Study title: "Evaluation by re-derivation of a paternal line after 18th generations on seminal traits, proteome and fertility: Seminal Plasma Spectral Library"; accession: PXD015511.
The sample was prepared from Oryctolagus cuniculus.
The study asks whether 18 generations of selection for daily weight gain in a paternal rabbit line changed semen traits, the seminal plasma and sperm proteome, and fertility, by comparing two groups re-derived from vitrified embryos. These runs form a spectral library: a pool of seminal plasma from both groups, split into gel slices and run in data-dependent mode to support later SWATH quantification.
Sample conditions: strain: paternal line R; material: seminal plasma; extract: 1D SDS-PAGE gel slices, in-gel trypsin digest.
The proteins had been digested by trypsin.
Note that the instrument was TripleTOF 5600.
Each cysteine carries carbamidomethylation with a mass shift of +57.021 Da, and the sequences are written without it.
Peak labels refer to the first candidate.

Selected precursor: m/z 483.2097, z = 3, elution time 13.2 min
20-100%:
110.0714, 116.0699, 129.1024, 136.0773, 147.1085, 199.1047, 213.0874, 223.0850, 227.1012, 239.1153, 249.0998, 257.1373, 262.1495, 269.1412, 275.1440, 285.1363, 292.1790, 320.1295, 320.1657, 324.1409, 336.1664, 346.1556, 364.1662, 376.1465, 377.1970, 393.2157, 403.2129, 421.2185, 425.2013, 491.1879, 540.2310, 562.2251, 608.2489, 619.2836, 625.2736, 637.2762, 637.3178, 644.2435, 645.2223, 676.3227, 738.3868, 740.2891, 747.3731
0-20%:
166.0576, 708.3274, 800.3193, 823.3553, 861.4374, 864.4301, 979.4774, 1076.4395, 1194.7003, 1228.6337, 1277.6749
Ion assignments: y3 +YDK = 425.2013, y4 +D = 540.2310, y5 +P = 637.2762, y6 +A = 708.3274, y7 +D = 823.3553, b2 +RY = 320.1657, b3 +T = 421.2185, b5 +M(+15.99)G = 625.2736, b6 +D = 740.2891, y1-H2O = 129.1024, y5-H2O = 619.2836, y6-NH3++ = 346.1556, b3-H2O = 403.2129, b5-NH3 = 608.2489, a2 = 292.1790, internal PDY = 376.1465, immonium Y = 136.0773
Rank 1: RYTM(+15.99)GDAPDYDK
Confidence: very strong, 99%
Alternatives: n/a
PTMs: oxidation on M4 | Molecular formula: C61H90N16O23S | Calculated monoisotopic mass: 1446.6085 Da | Precursor mass error: -0.9 ppm | Share of listed intensity explained: 37% | Bonds covered: 7 of 11 | Neutral mass: 1446.607 Da